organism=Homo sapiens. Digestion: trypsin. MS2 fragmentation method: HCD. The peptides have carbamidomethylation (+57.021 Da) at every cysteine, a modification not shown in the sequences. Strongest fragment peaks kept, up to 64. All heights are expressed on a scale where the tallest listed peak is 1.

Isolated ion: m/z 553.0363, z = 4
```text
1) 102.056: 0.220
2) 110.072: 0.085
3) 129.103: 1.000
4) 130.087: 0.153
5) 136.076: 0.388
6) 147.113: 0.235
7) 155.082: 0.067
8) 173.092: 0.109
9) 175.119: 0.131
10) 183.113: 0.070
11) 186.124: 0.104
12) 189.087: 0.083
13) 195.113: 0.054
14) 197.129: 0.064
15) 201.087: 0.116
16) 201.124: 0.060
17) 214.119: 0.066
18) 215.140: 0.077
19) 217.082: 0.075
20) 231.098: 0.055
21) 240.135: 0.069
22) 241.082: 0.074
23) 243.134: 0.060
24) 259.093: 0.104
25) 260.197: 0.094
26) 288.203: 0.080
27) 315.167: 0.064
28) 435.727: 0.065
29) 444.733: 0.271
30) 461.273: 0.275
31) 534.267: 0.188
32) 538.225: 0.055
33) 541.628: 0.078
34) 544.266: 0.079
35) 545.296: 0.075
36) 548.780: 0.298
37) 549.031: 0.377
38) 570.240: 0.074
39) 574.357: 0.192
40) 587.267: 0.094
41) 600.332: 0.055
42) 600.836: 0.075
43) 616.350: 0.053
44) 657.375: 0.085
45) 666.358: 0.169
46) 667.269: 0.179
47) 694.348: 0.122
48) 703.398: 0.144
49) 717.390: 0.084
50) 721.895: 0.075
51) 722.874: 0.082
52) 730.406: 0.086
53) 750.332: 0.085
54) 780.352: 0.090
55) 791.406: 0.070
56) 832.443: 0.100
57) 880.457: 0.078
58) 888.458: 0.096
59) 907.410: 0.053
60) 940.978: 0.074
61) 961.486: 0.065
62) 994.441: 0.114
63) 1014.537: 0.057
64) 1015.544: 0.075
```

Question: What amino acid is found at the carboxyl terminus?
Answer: K, lysine.

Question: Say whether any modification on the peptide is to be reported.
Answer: No reportable modification.

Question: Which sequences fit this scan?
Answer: KAEEEYKLEKEEEISNLK
Reliability: confident

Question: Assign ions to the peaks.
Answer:
immonium E 102.056
y1-H2O 129.103
y1-NH3 130.087
immonium Y 136.076
y1 147.113
b2-NH3 183.113
y2 260.197
int(ISN) 315.167
y4 461.273
y13+++ 541.628
y9++ 545.296
precursor-NH3++++ 548.780
precursor-NH3++++ iso1 549.031
b5-NH3 570.240
y5 574.357
b5 587.267
y11++ 666.358
y17+++ 694.348
y6 703.398
y12-NH3++ 721.895
y12++ 730.406
b6 750.332
y7 832.443
y15++ 940.978
y8 961.486

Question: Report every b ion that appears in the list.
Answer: b5 and b6.

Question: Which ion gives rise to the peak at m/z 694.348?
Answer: Ion: y17+++. m/z: 694.348. Corresponds to the last 17 residues (AEEEYKLEKEEEISNLK), charge 3+.

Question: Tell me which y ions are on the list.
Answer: y1, y2, y4, y5, y6, y7, y8, y9, y11, y12, y13, y15 and y17.

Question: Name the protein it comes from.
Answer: Rho-associated protein kinase 1 (ROCK1, Q13464), residues 968 to 985.